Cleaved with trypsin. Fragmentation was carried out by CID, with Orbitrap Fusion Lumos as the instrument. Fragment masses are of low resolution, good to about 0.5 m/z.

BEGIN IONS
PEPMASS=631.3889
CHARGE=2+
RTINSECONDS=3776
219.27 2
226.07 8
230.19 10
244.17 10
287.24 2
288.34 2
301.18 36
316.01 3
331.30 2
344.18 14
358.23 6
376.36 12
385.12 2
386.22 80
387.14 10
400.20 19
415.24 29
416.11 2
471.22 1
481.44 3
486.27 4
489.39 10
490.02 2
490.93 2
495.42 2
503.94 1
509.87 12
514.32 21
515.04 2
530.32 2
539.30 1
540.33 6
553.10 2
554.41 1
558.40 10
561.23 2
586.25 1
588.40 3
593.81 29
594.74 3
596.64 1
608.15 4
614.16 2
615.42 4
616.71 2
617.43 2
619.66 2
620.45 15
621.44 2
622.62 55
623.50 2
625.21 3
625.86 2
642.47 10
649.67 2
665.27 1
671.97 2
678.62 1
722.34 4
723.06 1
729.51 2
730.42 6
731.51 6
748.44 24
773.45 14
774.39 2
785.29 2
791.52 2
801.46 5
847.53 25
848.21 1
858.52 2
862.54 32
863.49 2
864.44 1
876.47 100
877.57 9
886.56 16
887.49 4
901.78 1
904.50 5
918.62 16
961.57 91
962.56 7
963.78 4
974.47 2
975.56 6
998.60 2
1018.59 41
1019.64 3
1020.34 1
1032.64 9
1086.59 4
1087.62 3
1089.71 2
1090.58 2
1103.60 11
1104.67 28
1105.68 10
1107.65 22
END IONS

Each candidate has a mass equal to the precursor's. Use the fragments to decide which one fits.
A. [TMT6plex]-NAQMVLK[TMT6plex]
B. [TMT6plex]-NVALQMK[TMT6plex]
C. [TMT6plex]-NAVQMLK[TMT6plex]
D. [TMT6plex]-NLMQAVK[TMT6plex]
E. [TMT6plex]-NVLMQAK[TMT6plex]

C
For the b and y ions, the match counts are 9 for A, 6 for B, 12 for C, 5 for D and 4 for E.

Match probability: 99%
Fragment annotation:
- y1, 376.36
- y2, 489.39
- y3, 620.45
- y4, 748.44
- y5, 847.53
- y6, 918.62
- b1, 344.18
- b2, 415.24
- b3, 514.32
- b4, 642.47
- b5, 773.45
- b6, 886.56
- y1-H2O, 358.23
- y4-NH3, 731.51
- a3, 486.27
- a6, 858.52
- p-H2O^2, 622.62
- b2 iso1, 416.11
- y3 iso1, 621.44
- b5 iso1, 774.39
- b6 iso1, 887.49